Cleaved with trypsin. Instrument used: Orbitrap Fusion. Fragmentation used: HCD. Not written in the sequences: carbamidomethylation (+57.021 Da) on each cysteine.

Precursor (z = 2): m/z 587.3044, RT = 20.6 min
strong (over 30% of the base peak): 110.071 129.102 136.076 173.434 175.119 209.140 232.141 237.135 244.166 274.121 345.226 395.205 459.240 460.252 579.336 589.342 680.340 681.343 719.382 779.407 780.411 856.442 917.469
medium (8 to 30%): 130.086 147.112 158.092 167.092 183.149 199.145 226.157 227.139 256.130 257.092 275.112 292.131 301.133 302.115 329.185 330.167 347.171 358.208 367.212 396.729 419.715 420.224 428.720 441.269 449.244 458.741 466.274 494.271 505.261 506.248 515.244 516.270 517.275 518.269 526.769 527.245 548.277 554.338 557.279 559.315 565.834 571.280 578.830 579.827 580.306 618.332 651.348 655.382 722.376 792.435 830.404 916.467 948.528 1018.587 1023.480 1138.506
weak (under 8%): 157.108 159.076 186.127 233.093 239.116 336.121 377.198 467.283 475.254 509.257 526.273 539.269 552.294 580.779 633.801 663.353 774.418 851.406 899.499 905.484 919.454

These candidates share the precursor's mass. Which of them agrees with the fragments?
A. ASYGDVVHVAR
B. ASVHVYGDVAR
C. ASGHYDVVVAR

B.

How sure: 99%
Fragment assignments:
| m/z | ion |
|---|---|
| 110.071 | immonium H |
| 136.076 | immonium Y |
| 157.108 | y1-18 |
| 158.092 | y1-17 |
| 159.076 | b2 |
| 175.119 | y1 |
| 336.121 | int(YGD) |
| 345.226 | y3 |
| 367.212 | a4 |
| 377.198 | b4-18 |
| 395.205 | b4 |
| 458.741 | y8^2 |
| 460.252 | y4 |
| 494.271 | b5 |
| 517.275 | y5 |
| 680.340 | y6 |
| 779.407 | y7 |
| 916.467 | y8 |